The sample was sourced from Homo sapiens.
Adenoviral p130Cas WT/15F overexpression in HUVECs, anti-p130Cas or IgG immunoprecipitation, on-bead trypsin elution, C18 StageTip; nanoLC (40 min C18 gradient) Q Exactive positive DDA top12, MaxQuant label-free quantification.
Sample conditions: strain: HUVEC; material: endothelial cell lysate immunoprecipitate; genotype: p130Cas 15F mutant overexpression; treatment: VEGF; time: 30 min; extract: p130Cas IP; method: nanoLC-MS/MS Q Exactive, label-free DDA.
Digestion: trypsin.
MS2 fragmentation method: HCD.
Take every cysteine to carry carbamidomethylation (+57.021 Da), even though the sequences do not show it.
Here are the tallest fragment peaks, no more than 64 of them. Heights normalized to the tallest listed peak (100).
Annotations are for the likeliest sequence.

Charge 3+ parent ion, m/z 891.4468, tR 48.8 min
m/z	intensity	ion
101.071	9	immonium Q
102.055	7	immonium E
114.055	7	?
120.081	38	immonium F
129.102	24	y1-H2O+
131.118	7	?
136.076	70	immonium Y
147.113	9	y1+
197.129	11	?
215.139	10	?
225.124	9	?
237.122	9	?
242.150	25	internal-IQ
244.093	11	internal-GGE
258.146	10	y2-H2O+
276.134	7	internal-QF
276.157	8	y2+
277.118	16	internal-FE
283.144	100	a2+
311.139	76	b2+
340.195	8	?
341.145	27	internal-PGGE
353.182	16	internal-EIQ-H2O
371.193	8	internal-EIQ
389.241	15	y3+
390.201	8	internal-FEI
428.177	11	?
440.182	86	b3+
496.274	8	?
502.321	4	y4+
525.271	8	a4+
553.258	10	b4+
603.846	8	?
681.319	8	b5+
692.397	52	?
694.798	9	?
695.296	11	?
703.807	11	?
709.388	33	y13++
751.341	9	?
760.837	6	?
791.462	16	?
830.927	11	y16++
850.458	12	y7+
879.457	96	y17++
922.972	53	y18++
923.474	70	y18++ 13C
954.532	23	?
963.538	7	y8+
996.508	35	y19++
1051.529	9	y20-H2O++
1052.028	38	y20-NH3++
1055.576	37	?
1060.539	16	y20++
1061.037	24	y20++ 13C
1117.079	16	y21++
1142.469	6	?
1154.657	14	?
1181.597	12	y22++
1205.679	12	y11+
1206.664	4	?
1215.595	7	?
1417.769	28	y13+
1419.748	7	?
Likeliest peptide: YFEIQFSPGGEPDGGKISNFLLEK [near certain]
Modifications: none
Formula: C124H182N28O38
Bond coverage: 15 of 23
Source protein: Unconventional myosin-Ie (MYO1E, Q12965)
Location: 173-196
Taxon: Homo sapiens
Precursor neutral mass: 2671.319 Da